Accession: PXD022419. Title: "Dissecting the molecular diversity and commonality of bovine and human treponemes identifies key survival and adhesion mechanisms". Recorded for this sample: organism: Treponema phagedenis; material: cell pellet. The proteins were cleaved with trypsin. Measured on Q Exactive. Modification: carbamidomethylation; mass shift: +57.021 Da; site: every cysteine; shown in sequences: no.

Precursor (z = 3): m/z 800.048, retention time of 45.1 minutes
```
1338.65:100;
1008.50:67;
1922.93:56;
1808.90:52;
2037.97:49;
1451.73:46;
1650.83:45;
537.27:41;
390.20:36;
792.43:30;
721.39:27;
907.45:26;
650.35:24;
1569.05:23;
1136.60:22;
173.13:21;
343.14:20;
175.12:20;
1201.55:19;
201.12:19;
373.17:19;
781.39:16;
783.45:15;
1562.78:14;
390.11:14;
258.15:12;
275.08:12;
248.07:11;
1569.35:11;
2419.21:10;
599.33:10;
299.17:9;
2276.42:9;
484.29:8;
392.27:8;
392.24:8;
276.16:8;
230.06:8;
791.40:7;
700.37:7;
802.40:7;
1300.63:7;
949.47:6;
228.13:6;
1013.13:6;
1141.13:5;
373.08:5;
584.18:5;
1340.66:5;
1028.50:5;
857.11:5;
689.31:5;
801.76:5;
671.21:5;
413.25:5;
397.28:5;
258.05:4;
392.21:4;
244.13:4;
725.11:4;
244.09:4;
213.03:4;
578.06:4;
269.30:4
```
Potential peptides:
* LSCNDGTAQISDKTDAALFNEK	99%
Molecular formula: C99H160N28O39S | Bond coverage: 15 of 21 | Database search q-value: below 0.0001 | Protein: PASTA domain-containing protein (FUT82_09325, A0A0B7GWH7) | Observed mass: 2397.122 Da
Fragment annotation:
- 173.13: a2
- 201.12: b2
- 230.06: int(SC-H2O)
- 244.09: int(NE)
- 244.13: int(DK)
- 248.07: int(SC)
- 258.15: y2-H2O
- 275.08: int(CN)
- 276.16: y2
- 343.14: b3-H2O
- 373.17: y3-NH3
- 390.11: int(CND)
- 390.20: y3
- 537.27: y4
- 650.35: y5
- 721.39: y6
- 781.39: y14-H2O^2
- 792.43: y7
- 907.45: y8
- 1008.50: y9
- 1136.60: y10
- 1338.65: y12
- 1451.73: y13
- 1562.78: y14-NH3
- 1650.83: y15
- 1808.90: y17
- 2037.97: y19